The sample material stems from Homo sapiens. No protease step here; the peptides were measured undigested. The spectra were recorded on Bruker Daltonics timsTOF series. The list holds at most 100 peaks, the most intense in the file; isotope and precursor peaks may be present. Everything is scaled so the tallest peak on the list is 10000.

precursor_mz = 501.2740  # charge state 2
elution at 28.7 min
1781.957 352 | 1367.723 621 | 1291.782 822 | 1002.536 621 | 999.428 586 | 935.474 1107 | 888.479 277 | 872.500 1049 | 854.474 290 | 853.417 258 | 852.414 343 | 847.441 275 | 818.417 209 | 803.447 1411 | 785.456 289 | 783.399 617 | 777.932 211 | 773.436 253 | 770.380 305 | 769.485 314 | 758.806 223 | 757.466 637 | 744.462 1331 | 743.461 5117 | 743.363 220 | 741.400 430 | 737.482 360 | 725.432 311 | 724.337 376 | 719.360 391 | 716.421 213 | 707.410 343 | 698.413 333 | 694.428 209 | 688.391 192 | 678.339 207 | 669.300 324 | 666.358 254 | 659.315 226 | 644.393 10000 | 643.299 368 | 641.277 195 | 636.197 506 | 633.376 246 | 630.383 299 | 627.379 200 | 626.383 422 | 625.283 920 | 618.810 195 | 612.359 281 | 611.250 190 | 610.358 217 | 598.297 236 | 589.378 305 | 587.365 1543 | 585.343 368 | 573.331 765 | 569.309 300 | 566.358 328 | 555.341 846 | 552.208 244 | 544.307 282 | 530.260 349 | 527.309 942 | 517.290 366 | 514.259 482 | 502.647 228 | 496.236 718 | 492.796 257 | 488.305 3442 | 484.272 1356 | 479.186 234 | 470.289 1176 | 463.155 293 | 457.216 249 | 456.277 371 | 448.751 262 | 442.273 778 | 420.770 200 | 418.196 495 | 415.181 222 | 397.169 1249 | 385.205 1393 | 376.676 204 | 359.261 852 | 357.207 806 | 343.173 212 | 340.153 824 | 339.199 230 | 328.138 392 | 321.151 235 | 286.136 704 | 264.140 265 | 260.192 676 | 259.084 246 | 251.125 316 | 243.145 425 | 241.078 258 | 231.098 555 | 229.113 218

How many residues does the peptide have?
9 residues in total.

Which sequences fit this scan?
- EEVGVEVKL (prob. 99%)

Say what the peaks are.
- y2, 260.192
- y3, 359.261
- y4, 488.305
- y5, 587.365
- y6, 644.393
- y7, 743.461
- y8, 872.500
- b2, 259.084
- b4, 415.181
- b5, 514.259
- b6, 643.299
- y4-H2O, 470.289
- y6-H2O, 626.383
- y7-H2O, 725.432
- y8-H2O, 854.474
- b2-H2O, 241.078
- b3-H2O, 340.153
- b4-H2O, 397.169
- b5-H2O, 496.236
- b6-H2O, 625.283
- b7-H2O, 724.337
- a2, 231.098
- int(EV), 229.113
- int(EVG), 286.136
- int(EVK-H2O), 339.199
- int(EVK), 357.207
- int(EVGV), 385.205
- int(VEVK), 456.277
- y6-H2O iso1, 627.379
- y7 iso1, 744.462

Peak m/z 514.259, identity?
m/z: 514.259 | Ion: b5 | Description: the first 5 residues (EEVGV), charge 1+

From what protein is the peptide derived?
F-box only protein 21 (FBXO21, O94952), residues 484 to 492.

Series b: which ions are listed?
b2, b4, b5 and b6.

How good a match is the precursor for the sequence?
The calculated value is m/z 501.2793, and the resulting error is -10.6 ppm.